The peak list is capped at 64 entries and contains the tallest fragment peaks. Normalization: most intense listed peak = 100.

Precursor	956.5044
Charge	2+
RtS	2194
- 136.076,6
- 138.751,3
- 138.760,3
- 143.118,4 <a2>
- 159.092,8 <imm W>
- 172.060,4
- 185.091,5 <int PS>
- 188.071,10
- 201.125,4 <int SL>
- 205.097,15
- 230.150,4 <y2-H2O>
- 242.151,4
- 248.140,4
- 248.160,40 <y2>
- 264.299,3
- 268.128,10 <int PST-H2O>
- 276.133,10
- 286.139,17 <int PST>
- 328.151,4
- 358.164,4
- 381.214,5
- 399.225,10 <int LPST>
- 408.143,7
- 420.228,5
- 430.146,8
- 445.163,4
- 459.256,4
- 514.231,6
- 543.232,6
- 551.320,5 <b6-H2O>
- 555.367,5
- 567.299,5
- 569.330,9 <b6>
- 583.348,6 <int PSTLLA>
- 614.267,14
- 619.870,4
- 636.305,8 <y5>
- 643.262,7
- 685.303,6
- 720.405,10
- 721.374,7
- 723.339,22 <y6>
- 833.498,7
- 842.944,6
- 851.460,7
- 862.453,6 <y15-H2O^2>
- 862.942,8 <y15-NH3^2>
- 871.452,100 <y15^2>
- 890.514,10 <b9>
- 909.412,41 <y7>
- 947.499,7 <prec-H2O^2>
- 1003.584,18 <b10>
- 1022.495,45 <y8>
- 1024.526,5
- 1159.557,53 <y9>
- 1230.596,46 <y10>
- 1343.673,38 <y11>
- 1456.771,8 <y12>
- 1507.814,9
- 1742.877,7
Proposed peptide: GLPSTLLAHIWSLC(+57.02)DTK, 0.99
Mods: carbamidomethylation on C14 | Molecular formula: C86H138N22O25S | Cleavages seen: 10 of 16 | Protein's organism: Homo sapiens

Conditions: Sample from Homo sapiens. Sample conditions: run type: fraction series; strain: Hep3B; material: cells; health: hepatocellular carcinoma; method: Q Exactive, data-dependent LC-MS/MS; fraction: fraction 22. Ions fragmented via HCD.